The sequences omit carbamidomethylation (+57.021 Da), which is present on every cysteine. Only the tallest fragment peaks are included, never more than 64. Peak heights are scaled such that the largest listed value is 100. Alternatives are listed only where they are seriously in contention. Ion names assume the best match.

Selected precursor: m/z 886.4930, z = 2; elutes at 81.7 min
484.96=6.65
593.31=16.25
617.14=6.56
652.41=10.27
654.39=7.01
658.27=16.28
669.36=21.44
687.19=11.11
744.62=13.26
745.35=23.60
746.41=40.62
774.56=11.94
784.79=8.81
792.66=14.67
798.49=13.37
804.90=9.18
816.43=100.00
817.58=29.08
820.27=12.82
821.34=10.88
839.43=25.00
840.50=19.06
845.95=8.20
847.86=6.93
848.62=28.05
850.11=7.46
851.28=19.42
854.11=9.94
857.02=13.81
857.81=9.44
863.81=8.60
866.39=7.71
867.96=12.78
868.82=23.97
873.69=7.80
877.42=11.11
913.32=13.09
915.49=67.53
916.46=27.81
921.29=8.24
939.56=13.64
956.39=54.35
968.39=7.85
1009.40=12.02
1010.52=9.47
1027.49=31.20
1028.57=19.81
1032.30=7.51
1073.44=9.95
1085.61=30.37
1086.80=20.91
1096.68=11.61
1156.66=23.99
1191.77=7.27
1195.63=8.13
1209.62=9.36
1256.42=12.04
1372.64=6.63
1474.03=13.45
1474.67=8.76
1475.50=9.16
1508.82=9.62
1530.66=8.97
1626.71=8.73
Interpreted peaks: 658.27 (y6), 745.35 (y7 +S), 816.43 (y8 +A), 915.49 (y9 +V), 1028.57 (y10 +L), 1085.61 (y11 +G), 1156.66 (y12 +A), 1372.64 (y14 +SE), 687.19 (b7), 956.39 (b10 +GLV), 1027.49 (b11 +A), 798.49 (y8-H2O), 839.43 (b9-H2O), 1009.40 (b11-H2O), 1209.62 (b13-H2O), 1508.82 (b16-H2O), 877.42 (p-H2O++), 817.58 (y8 M+1), 916.46 (y9 M+1), 1010.52 (b11-H2O M+1), 1086.80 (y11 M+1)
Interpretation: GQLTSEAGLVASLDALVK (99%)
Formula: C77H134N20O27
Calculated mass: 1770.9727 Da
Error: -0.7 ppm
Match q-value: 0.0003
Order taken from the database: G1-T4, S5-E6, L13-K18

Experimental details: The digestion used trypsin. The spectra were recorded with CID fragmentation. Fragment m/z values are accurate only to about 0.5.